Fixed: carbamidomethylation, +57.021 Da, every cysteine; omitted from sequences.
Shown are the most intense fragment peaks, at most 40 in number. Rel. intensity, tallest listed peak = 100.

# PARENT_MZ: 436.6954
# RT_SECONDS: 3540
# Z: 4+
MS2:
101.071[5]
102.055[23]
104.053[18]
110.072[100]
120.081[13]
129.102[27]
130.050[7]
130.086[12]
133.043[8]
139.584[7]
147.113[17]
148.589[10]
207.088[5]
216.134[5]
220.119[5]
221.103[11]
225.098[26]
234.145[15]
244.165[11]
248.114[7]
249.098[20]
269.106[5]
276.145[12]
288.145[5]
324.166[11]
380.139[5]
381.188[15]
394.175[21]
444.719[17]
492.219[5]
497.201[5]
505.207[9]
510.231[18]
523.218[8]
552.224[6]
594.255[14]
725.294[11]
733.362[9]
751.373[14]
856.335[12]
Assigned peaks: 147.113 (y1); 234.145 (y2); 394.175 (y3); 523.218 (y4); 594.255 (y5); 725.294 (y6); 856.335 (y7); 497.201 (y8²⁺); 225.098 (b2); 324.166 (b3); 381.188 (b4); 510.231 (b5); 751.373 (b7); 444.719 (b8²⁺); 129.102 (y1-H2O); 130.086 (y1-NH3); 216.134 (y2-H2O); 505.207 (y4-H2O); 552.224 (y9-H2O²⁺); 207.088 (b2-H2O); 492.219 (b5-H2O); 733.362 (b7-H2O); 269.106 (HM internal); 101.071 (Imm-Q); 102.055 (Imm-E); 104.053 (Imm-M); 110.072 (Imm-H); 133.043 (Imm-C(cam))
Putative peptide: HSVGELQHMMAECSK (confident)
PTMs: only the fixed ones
Formula: C70H114N22O24S3
Precursor error: -0.8 ppm
Source protein: Carnitine O-palmitoyltransferase 2, mitochondrial (Cpt2, P52825)
Protein positions: 523-537
Species: Mus musculus

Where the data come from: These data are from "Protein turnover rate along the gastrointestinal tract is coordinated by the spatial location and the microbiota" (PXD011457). The specimen is from Mus musculus. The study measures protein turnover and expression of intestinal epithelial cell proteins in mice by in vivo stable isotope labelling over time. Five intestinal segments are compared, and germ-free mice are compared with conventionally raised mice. The digestion used trypsin. Fragmented by HCD.